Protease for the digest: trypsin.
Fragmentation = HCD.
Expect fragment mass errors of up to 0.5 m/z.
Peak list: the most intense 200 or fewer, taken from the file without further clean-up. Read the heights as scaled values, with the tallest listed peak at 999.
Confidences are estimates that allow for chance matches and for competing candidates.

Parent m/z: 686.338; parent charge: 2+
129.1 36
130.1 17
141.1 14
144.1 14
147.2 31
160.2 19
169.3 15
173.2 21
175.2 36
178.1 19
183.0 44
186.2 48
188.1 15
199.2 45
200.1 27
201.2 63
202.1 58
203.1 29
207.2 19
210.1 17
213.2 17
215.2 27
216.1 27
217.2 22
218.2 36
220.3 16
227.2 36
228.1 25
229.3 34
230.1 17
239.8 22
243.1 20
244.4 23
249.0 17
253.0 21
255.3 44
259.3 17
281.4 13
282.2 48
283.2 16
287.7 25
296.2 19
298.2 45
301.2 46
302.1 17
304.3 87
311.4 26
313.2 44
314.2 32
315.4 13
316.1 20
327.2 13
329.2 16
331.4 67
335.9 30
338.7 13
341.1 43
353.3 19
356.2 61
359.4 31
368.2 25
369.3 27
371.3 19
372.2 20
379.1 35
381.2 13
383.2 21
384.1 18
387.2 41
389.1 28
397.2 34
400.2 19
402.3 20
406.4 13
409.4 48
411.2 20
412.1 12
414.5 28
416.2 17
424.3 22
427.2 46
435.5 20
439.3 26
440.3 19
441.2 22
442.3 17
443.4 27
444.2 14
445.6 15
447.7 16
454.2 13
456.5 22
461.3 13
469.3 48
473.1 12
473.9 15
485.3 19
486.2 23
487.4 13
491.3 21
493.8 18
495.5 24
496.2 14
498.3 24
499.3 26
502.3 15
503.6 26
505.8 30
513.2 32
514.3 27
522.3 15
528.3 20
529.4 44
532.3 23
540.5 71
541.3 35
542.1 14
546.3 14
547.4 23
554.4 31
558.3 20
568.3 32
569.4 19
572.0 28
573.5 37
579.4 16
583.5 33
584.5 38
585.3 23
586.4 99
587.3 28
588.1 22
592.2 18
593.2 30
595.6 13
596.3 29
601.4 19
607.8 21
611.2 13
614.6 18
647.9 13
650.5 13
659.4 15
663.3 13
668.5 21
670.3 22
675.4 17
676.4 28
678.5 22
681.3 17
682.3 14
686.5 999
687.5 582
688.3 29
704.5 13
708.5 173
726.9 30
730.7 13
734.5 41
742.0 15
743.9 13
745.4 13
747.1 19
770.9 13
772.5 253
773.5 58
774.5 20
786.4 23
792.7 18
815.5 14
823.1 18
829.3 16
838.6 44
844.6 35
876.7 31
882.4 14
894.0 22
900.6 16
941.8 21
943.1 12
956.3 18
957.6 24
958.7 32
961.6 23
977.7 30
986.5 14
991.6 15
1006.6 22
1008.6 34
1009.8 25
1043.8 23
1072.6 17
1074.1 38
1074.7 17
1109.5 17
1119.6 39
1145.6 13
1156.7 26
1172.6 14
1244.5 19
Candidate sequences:
  LSVDGQPM(+15.99)NPAAR 0.99
Chemical formula: C56H94N18O20S | Explained intensity: 10% | Bond coverage: 7 of 12 | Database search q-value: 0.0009 | Protein match: V-type ATP synthase beta chain (atpB, Q9RWG7) | Organism: Deinococcus radiodurans | Residues the ladder does not order: L1-S2, G5-Q6, N9-A12
Labelled peaks:
ion	m/z
a2	173.2
y1	175.2
b2-H2O	183.0
b2	201.2
b3-H2O	282.2
b5-H2O	454.2
y5	528.3
y11²⁺	586.4
y6	675.4
y7	772.5
y7 iso1	773.5
y9	957.6
y10	1072.6
b11-NH3	1109.5